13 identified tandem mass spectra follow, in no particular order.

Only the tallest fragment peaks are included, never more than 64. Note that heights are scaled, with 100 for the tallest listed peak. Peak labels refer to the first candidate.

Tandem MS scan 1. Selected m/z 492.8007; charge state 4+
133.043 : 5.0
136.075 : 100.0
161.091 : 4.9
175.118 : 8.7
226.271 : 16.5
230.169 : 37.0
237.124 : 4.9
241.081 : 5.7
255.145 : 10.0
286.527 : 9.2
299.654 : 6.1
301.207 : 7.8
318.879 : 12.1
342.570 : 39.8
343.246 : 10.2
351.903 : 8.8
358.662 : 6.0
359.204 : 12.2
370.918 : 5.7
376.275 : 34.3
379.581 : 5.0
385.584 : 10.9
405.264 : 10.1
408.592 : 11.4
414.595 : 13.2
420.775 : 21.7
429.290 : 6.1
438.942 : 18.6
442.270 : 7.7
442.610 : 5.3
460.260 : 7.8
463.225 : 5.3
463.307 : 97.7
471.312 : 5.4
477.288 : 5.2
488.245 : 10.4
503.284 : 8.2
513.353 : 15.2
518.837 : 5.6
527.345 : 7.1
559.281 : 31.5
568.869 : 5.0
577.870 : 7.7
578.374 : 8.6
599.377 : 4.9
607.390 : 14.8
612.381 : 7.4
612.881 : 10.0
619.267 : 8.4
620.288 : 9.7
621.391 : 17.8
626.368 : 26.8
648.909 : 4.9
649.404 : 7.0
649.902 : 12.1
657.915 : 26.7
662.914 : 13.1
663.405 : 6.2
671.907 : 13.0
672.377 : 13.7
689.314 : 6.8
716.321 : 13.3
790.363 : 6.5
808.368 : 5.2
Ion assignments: 376.275 [y(1)], 463.307 [y(2)], 626.368 [y(3)], 429.290 [b(3)++], 286.527 [b(3)+++], 318.879 [b(4)+++], 527.345 [b(5)++], 351.903 [b(5)+++], 577.870 [b(6)++], 385.584 [b(6)+++], 621.391 [b(7)++], 414.595 [b(7)+++], 671.907 [b(8)++], 420.775 [b(3)-NH3++], 518.837 [b(5)-NH3++], 568.869 [b(6)-H2O++], 612.381 [b(7)-H2O++], 612.881 [b(7)-NH3++], 662.914 [b(8)-H2O++], 663.405 [b(8)-NH3++], 136.075 [Y immonium], 230.169 [tag ion], 578.374 [b(6)++ isotope]
Hits:
1. (tmt)-RK(tmt)NPVTSTYSK(tmt) - 0.99

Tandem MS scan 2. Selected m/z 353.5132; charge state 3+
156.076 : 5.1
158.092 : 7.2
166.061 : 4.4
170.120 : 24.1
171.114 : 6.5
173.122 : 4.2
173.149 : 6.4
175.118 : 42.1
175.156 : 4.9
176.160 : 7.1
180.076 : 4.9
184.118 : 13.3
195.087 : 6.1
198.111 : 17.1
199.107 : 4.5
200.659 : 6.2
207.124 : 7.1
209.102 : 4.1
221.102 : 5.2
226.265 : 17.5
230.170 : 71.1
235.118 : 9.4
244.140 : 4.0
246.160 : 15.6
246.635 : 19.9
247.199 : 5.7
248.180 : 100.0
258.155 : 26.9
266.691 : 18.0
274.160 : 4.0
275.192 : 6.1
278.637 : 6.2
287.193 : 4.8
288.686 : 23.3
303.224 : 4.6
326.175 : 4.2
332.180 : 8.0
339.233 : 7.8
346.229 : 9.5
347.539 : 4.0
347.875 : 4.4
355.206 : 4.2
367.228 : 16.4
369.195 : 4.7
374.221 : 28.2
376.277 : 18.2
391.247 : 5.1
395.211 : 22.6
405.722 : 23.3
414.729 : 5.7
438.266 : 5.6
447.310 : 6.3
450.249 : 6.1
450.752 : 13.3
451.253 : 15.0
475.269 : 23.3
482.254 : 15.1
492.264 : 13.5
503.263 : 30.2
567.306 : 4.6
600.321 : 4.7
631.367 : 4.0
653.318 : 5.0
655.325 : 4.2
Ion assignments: 175.118 [y(1)], 278.637 [y(4)++], 287.193 [b(1)], 374.221 [b(2)], 503.263 [b(3)], 600.321 [b(4)], 369.195 [b(5)++], 158.092 [y(1)-NH3], 258.155 [y(2)-CH4SO], 346.229 [a(2)], 475.269 [a(3)], 332.180 [precursor-CH4SO+++], 230.170 [tag ion]
Hits:
1. (tmt)-GSEPHM(ox)R - 0.99

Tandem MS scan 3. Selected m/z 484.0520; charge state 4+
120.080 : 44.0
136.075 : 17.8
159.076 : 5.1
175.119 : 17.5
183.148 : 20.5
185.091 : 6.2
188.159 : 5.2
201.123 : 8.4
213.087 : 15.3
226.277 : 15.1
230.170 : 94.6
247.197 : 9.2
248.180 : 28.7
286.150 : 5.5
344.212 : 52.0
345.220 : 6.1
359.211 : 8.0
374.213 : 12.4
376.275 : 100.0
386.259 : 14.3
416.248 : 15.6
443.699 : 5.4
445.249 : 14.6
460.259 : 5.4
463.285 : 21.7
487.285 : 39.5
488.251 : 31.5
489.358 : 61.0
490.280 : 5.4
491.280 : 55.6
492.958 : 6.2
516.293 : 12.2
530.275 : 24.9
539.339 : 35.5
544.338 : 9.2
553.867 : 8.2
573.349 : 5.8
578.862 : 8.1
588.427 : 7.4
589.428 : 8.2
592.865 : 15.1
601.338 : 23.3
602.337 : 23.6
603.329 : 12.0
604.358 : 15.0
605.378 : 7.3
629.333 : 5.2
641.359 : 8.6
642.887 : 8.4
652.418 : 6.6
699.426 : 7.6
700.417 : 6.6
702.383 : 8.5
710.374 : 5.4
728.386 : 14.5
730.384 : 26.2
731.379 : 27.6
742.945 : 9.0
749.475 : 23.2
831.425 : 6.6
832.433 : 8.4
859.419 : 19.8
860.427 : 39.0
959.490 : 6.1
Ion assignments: 376.275 [y(1)], 539.339 [y(2)], 652.418 [y(3)], 749.475 [y(4)], 553.867 [y(5)++], 416.248 [b(1)], 487.285 [b(2)], 641.359 [b(4)], 728.386 [b(5)], 592.865 [b(7)++], 710.374 [b(5)-H2O], 136.075 [Y immonium], 230.170 [tag ion]
Hits:
1. (tmt)-WAPGSVK(tmt)PIYK(tmt) - 0.99

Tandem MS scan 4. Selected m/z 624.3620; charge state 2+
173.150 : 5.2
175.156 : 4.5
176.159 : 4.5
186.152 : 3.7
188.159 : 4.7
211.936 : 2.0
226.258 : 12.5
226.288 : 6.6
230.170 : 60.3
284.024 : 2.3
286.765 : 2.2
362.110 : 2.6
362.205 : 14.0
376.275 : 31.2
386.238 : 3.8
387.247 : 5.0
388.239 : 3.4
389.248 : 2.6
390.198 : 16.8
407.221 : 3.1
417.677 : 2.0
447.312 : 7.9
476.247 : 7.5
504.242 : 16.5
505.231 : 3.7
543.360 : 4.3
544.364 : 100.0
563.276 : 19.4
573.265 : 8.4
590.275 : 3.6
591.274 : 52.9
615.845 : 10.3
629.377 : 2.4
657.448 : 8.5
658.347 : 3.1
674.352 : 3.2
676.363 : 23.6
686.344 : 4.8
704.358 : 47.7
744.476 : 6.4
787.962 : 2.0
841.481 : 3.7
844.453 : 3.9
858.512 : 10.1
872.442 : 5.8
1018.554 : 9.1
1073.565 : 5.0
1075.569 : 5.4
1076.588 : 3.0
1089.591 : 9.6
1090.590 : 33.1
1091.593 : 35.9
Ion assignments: 376.275 [y(1)], 447.312 [y(2)], 544.364 [y(3)], 657.448 [y(4)], 744.476 [y(5)], 390.198 [b(1)], 504.242 [b(2)], 591.274 [b(3)], 704.358 [b(4)], 872.442 [b(6)], 573.265 [b(3)-H2O], 686.344 [b(4)-H2O], 362.205 [a(1)], 476.247 [a(2)], 563.276 [a(3)], 676.363 [a(4)], 844.453 [a(6)], 615.845 [precursor-NH3++], 230.170 [tag ion]
Hits:
1. (tmt)-C(cam)NSLPAK(tmt) - 0.99

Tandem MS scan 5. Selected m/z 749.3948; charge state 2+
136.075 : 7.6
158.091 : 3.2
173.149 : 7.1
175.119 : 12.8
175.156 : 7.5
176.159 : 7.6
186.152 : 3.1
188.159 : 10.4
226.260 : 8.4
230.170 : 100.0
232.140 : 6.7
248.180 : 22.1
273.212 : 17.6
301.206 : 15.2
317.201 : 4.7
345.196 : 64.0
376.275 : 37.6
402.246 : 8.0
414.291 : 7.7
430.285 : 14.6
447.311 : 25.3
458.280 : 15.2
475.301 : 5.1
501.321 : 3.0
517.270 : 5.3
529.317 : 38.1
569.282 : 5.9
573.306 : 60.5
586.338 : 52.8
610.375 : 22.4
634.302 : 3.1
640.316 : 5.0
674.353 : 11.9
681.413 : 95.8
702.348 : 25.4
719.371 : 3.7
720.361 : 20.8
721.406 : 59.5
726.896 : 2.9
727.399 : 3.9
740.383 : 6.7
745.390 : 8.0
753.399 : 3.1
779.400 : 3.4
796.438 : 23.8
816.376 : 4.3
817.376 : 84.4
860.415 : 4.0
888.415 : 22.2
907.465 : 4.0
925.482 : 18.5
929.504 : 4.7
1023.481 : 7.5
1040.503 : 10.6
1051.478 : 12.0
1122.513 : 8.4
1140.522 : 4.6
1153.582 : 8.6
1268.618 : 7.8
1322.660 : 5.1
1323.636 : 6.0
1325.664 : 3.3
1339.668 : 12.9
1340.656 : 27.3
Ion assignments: 175.119 [y(1)], 402.246 [y(3)], 517.270 [y(4)], 745.390 [y(6)], 929.504 [y(8)], 317.201 [b(1)], 569.282 [b(3)], 640.316 [b(4)], 753.399 [b(5)], 158.091 [y(1)-NH3], 740.383 [precursor-H2O++], 230.170 [tag ion]
Hits:
1. (tmt)-SHDAIIDDLNR - 0.90

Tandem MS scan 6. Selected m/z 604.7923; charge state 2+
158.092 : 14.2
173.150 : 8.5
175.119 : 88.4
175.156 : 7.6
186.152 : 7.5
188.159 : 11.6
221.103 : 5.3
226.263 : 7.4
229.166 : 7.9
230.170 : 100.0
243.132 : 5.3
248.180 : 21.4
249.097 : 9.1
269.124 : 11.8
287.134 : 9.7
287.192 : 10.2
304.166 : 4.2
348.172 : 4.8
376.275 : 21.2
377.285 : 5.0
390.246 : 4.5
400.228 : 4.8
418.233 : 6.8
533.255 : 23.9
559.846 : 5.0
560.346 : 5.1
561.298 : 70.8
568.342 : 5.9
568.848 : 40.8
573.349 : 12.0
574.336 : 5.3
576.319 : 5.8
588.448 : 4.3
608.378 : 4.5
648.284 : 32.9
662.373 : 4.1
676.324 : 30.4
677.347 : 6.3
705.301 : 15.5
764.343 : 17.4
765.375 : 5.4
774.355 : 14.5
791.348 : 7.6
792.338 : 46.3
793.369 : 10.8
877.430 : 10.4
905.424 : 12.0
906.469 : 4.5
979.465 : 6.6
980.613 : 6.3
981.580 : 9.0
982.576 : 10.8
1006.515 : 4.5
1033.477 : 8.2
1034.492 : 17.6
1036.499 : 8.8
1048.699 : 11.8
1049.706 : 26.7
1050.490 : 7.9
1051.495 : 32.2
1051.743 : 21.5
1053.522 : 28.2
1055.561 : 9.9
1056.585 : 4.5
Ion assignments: 175.119 [y(1)], 304.166 [y(2)], 561.298 [y(5)], 676.324 [y(6)], 791.348 [y(7)], 287.192 [b(1)], 418.233 [b(2)], 533.255 [b(3)], 648.284 [b(4)], 705.301 [b(5)], 792.338 [b(6)], 905.424 [b(7)], 158.092 [y(1)-NH3], 287.134 [y(2)-NH3], 764.343 [a(6)], 877.430 [a(7)], 230.170 [tag ion]
Hits:
1. (tmt)-GMDDGSLER - 0.99

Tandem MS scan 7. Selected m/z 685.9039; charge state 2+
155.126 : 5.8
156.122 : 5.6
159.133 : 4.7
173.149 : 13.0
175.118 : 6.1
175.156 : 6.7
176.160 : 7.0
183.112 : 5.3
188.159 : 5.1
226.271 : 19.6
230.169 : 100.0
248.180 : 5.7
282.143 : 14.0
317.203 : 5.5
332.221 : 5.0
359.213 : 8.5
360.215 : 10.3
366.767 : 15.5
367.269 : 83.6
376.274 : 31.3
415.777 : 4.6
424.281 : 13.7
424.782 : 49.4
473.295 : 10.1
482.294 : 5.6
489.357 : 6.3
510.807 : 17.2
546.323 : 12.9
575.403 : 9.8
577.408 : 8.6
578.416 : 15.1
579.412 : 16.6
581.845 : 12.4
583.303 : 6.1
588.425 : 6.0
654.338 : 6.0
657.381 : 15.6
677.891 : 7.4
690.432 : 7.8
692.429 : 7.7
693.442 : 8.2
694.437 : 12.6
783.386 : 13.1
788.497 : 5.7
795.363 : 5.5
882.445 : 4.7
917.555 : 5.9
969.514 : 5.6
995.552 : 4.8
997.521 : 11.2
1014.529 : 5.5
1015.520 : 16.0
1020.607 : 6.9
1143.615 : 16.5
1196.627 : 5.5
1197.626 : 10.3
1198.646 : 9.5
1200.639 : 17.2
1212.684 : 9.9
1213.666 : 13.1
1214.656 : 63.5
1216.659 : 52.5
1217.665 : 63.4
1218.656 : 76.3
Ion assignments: 376.274 [y(1)], 489.357 [y(2)], 588.425 [y(3)], 788.497 [y(5)], 917.555 [y(6)], 317.203 [b(1)], 583.303 [b(3)], 654.338 [b(4)], 783.386 [b(5)], 882.445 [b(6)], 995.552 [b(7)], 230.169 [tag ion]
Hits:
1. (tmt)-SHEAEVLK(tmt) - 0.90

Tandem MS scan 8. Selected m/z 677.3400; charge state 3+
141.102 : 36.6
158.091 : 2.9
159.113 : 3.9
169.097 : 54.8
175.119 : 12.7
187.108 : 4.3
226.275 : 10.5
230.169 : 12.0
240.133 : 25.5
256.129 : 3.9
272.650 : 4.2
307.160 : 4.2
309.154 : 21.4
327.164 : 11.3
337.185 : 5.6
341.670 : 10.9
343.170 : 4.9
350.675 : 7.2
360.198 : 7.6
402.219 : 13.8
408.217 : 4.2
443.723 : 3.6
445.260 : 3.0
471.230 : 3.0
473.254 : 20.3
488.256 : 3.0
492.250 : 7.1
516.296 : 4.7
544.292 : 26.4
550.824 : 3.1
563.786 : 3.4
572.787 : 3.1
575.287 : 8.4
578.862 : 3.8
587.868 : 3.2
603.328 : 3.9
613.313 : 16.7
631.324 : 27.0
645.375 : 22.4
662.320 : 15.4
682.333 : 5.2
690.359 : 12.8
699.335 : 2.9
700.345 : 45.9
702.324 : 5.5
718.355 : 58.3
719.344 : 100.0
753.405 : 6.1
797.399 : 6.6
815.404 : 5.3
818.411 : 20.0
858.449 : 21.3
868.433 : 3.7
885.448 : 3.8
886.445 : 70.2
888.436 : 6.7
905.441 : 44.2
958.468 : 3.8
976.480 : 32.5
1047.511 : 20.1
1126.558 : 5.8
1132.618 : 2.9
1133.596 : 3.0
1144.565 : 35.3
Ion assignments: 175.119 [y(1)], 360.198 [y(4)], 488.256 [y(5)], 575.287 [y(6)], 662.320 [y(7)], 719.344 [y(8)], 818.411 [y(9)], 905.441 [y(10)], 976.480 [y(11)], 1047.511 [y(12)], 1144.565 [y(13)], 572.787 [y(13)++], 700.345 [y(16)++], 402.219 [b(2)], 473.254 [b(3)], 544.292 [b(4)], 631.324 [b(5)], 718.355 [b(6)], 815.404 [b(7)], 886.445 [b(8)], 158.091 [y(1)-NH3], 343.170 [y(4)-NH3], 471.230 [y(5)-NH3], 958.468 [y(11)-H2O], 1126.558 [y(13)-H2O], 563.786 [y(13)-H2O++], 613.313 [b(5)-H2O], 797.399 [b(7)-H2O], 868.433 [b(8)-H2O], 445.260 [a(3)], 516.296 [a(4)], 603.328 [a(5)], 690.359 [a(6)], 858.449 [a(8)], 141.102 [internal PA-CO], 159.113 [internal SV-CO], 169.097 [internal PA], 187.108 [internal SV], 240.133 [internal APA], 256.129 [internal SPA], 327.164 [internal PAAS], 337.185 [internal PAPA], 230.169 [tag ion]
Hits:
1. (tmt)-GDAASSPAPAASVGSSQGGAR - 0.99

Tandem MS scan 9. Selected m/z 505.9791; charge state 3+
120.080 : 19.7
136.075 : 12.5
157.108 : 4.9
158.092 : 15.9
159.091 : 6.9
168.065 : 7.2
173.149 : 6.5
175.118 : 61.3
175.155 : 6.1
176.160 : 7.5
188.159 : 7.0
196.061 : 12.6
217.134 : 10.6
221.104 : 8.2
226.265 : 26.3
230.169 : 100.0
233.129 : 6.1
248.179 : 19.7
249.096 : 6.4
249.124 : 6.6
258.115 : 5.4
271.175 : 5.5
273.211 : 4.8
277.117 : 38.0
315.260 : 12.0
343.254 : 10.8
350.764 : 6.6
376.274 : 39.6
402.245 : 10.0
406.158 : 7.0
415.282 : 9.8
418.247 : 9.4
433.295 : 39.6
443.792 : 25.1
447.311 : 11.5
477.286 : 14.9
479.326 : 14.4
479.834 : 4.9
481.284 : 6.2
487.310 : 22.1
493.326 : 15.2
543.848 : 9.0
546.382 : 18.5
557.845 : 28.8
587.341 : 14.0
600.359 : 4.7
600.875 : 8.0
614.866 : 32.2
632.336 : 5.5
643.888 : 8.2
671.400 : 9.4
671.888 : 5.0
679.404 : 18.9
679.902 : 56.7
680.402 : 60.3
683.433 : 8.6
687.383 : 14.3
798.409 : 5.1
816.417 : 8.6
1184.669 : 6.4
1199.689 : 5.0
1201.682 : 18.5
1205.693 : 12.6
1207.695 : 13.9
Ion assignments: 175.118 [y(1)], 402.245 [y(3)], 687.383 [y(6)], 816.417 [y(7)], 587.341 [y(8)++], 343.254 [b(1)], 350.764 [b(2)++], 415.282 [b(3)++], 443.792 [b(4)++], 493.326 [b(5)++], 557.845 [b(6)++], 614.866 [b(7)++], 671.400 [b(8)++], 157.108 [y(1)-H2O], 158.092 [y(1)-NH3], 271.175 [y(2)-NH3], 798.409 [y(7)-H2O], 315.260 [a(1)], 230.169 [tag ion]
Hits:
1. (tmt)-IK(tmt)EGVENLR - 0.99

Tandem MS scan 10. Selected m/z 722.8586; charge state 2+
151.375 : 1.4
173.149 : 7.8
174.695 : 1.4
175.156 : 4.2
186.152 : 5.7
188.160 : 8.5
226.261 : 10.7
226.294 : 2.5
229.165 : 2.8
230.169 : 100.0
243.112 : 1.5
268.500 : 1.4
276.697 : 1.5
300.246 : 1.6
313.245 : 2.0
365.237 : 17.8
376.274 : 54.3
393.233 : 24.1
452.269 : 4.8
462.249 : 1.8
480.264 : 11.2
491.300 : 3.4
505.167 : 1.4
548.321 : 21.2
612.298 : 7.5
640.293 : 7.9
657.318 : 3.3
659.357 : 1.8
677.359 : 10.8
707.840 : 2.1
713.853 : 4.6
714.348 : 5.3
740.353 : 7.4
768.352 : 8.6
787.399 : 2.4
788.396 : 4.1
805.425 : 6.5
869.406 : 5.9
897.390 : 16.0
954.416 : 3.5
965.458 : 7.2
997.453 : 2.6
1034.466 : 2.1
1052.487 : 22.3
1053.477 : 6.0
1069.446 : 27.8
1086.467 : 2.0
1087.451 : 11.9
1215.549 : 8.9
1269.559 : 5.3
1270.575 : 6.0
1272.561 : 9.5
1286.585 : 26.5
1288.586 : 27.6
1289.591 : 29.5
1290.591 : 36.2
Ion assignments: 376.274 [y(1)], 491.300 [y(2)], 548.321 [y(3)], 677.359 [y(4)], 805.425 [y(5)], 965.458 [y(6)], 1052.487 [y(7)], 393.233 [b(1)], 480.264 [b(2)], 640.293 [b(3)], 768.352 [b(4)], 897.390 [b(5)], 954.416 [b(6)], 1069.446 [b(7)], 659.357 [y(4)-H2O], 787.399 [y(5)-H2O], 788.396 [y(5)-NH3], 1034.466 [y(7)-H2O], 462.249 [b(2)-H2O], 365.237 [a(1)], 452.269 [a(2)], 612.298 [a(3)], 740.353 [a(4)], 713.853 [precursor-H2O++], 714.348 [precursor-NH3++], 505.167 [internal SC(cam)QE], 230.169 [tag ion]
Hits:
1. (tmt)-YSC(cam)QEGDK(tmt) - 0.99

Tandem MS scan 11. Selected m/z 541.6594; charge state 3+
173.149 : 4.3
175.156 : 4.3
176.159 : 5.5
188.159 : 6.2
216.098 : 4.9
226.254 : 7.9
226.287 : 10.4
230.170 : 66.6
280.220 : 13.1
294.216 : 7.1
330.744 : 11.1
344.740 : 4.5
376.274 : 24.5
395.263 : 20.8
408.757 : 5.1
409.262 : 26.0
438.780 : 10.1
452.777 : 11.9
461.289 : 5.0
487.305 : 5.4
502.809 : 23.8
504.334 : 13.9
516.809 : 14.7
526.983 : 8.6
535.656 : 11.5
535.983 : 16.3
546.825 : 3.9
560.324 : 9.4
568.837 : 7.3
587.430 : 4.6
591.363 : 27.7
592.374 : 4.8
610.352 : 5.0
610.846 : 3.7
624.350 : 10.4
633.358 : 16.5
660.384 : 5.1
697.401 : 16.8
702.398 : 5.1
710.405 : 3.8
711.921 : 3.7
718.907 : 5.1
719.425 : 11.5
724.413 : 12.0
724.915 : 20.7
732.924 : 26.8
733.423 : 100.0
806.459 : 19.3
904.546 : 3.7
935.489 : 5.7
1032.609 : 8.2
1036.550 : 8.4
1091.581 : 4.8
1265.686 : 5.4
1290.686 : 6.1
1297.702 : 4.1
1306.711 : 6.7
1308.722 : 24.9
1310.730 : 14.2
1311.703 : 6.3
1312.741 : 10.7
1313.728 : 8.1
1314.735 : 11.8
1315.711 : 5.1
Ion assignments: 376.274 [y(1)], 504.334 [y(2)], 591.363 [y(3)], 719.425 [y(4)], 806.459 [y(5)], 935.489 [y(6)], 1036.550 [y(7)], 587.430 [b(1)], 294.216 [b(1)++], 344.740 [b(2)++], 409.262 [b(3)++], 904.546 [b(4)], 452.777 [b(4)++], 1032.609 [b(5)], 516.809 [b(5)++], 560.324 [b(6)++], 624.350 [b(7)++], 487.305 [y(2)-NH3], 702.398 [y(4)-NH3], 535.656 [precursor-H2O+++], 535.983 [precursor-NH3+++], 230.170 [tag ion]
Hits:
1. (tmt)-K(tmt)TESQSQK(tmt) - 0.99

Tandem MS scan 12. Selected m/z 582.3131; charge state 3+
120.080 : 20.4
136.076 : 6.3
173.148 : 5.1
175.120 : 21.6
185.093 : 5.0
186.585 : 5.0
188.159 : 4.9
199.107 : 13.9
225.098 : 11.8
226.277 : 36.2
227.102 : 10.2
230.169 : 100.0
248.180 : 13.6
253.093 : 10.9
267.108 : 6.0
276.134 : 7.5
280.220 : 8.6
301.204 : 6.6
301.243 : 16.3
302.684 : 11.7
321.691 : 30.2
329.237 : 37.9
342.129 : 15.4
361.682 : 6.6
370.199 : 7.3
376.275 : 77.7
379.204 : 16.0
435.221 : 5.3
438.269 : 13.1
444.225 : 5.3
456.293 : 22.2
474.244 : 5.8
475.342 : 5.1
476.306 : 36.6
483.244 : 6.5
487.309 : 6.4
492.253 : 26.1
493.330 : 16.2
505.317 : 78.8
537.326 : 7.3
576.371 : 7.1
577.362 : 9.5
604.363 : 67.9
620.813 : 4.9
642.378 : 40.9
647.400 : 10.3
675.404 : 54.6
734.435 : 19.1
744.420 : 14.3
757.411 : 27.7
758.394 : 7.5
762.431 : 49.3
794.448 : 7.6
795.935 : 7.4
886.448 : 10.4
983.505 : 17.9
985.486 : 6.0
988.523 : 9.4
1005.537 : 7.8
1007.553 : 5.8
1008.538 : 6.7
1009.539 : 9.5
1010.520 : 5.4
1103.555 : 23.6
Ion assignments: 376.275 [y(1)], 505.317 [y(2)], 642.378 [y(3)], 321.691 [y(3)++], 757.411 [y(4)], 379.204 [y(4)++], 886.448 [y(5)], 983.505 [y(6)], 492.253 [y(6)++], 329.237 [b(1)], 476.306 [b(2)], 604.363 [b(3)], 675.404 [b(4)], 762.431 [b(5)], 988.523 [b(7)], 1103.555 [b(8)], 620.813 [b(9)++], 487.309 [y(2)-H2O], 370.199 [y(4)-H2O++], 435.221 [y(5)-NH3++], 483.244 [y(6)-H2O++], 744.420 [b(5)-H2O], 301.243 [a(1)], 576.371 [a(3)], 734.435 [a(5)], 185.093 [internal SP], 199.107 [internal PE-CO], 225.098 [internal DH-CO], 227.102 [internal PE], 253.093 [internal DH], 267.108 [internal HE], 276.134 [internal FQ], 342.129 [internal PED], 120.080 [F immonium], 230.169 [tag ion]
Hits:
1. (tmt)-VFQASPEDHEK(tmt) - 0.99

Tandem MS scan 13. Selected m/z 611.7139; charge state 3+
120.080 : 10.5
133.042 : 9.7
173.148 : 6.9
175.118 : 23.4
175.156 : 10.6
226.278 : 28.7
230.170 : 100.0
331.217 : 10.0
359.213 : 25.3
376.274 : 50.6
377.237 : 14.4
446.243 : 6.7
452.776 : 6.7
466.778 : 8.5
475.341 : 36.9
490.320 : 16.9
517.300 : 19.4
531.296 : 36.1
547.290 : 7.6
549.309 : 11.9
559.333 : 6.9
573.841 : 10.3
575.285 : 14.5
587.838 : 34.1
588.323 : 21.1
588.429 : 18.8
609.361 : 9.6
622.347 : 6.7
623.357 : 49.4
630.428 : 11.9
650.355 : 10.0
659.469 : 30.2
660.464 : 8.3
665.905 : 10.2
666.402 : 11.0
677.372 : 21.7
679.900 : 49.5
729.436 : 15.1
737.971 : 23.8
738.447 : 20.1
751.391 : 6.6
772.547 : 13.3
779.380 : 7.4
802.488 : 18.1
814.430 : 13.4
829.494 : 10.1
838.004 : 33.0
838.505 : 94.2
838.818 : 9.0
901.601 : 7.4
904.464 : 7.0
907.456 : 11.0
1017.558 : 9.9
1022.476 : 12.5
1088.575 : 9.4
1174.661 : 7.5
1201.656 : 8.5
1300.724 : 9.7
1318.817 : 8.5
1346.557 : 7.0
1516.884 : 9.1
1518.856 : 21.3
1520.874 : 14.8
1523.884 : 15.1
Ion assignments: 376.274 [y(1)], 475.341 [y(2)], 588.429 [y(3)], 659.469 [y(4)], 772.547 [y(5)], 901.601 [y(6)], 737.971 [y(9)++], 359.213 [b(1)], 446.243 [b(2)], 575.285 [b(3)], 466.778 [b(4)++], 531.296 [b(5)++], 1174.661 [b(6)], 587.838 [b(6)++], 623.357 [b(7)++], 679.900 [b(8)++], 729.436 [b(9)++], 331.217 [a(1)], 547.290 [a(3)], 230.170 [tag ion]
Hits:
1. (tmt)-ESEK(tmt)ELALVK(tmt) - 0.99

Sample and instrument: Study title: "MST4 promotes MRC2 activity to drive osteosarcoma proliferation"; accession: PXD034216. Origin (species): Homo sapiens. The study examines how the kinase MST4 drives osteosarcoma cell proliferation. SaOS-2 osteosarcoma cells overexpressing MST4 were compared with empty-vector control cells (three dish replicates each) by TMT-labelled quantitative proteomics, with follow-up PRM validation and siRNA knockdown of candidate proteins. Recorded for this sample: strain: SaOS-2; material: osteosarcoma cells; tmt mix: MST4 overexpression and empty vector control, three replicates each. Enzymatic digestion was performed using trypsin. Instrument: Orbitrap Fusion (fragmentation by HCD).